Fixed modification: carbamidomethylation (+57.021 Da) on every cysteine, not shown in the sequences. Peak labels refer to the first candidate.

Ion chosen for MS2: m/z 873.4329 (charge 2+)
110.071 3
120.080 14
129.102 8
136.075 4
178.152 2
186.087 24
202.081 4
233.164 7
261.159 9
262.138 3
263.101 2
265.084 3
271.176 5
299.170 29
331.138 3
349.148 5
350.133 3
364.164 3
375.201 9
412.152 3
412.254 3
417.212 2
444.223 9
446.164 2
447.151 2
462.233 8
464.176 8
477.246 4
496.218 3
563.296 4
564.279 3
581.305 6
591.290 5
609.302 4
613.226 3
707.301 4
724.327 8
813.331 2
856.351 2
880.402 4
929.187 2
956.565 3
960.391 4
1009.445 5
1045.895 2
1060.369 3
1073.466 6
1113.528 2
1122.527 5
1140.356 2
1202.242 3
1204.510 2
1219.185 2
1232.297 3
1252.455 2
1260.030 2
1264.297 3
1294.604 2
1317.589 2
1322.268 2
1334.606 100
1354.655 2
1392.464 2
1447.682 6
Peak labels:
- 1334.61: y11
- 299.17: b3
- 186.09: b2
- 120.08: imm F
- 261.16: FI internal
- 233.16: FI-CO internal
- 1447.68: y12
- 271.18: a3
- 1122.53: y9
- 1009.45: y8
- 880.40: y7
- 412.25: b4
- 496.22: y8-H2O++
- 262.14: y2
- 263.10: DF internal
- 1317.59: y11-NH3
Potential peptides:
- ANILPDIENEDFIKD (firm, 99%)
Modified residues: none
Error: -0.4 ppm
Bonds covered: 7 of 14
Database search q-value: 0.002
Protein: Glioma pathogenesis-related protein 1 (GLIPR1, P48060)
Position in protein: 22-36
Precursor neutral mass: 1744.851 Da

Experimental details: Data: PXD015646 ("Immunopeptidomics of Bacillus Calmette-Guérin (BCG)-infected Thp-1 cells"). Take into account that no protease digestion was applied to these peptides. Source instrument: Orbitrap Fusion Lumos.